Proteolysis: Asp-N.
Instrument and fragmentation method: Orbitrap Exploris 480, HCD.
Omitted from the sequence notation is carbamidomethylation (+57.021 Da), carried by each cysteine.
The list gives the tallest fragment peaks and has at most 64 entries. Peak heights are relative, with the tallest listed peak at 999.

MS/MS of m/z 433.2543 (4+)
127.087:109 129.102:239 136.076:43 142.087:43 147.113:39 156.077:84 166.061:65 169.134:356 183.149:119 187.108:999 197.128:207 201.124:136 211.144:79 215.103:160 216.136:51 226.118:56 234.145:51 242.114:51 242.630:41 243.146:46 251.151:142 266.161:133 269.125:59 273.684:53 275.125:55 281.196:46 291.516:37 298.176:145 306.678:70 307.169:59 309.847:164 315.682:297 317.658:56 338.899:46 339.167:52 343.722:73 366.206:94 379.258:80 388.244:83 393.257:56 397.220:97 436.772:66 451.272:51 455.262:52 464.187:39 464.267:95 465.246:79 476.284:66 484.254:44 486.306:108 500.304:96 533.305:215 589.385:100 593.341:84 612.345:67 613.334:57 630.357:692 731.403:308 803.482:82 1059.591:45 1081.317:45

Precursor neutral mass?
1728.988 Da, obtained as 4 × (m/z − 1.00728).

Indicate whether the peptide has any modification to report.
The answer is no.

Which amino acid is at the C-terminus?
Lysine (K)

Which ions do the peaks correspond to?
129.102 y(1)-H2O | 147.113 y(1) | 169.134 int(PV-CO) | 183.149 int(PL-CO) | 187.108 a(2) | 197.128 int(PV) | 201.124 int(VT) | 211.144 int(PL) | 215.103 b(2) | 216.136 y(2)-H2O | 234.145 y(2) | 243.146 int(NK) | 251.151 int(LH) | 266.161 int(HK) | 269.125 int(PGN) | 298.176 int(PVT) | 306.678 y(6)-H2O²⁺ | 307.169 y(6)-NH3²⁺ | 309.847 y(9)³⁺ | 315.682 y(6)²⁺ | 366.206 y(7)²⁺ | 397.220 int(PGNK) | 455.262 y(9)-H2O²⁺ | 464.267 y(9)²⁺ | 465.246 b(4) | 476.284 y(4) | 484.254 int(PGNKS) | 500.304 b(9)²⁺ | 533.305 y(5) | 593.341 b(5) | 612.345 y(6)-H2O | 613.334 y(6)-NH3 | 630.357 y(6) | 731.403 y(7) | 803.482 b(7)

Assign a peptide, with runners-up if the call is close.
DVLHKPLPVTPGNKSK
ID confidence: 99%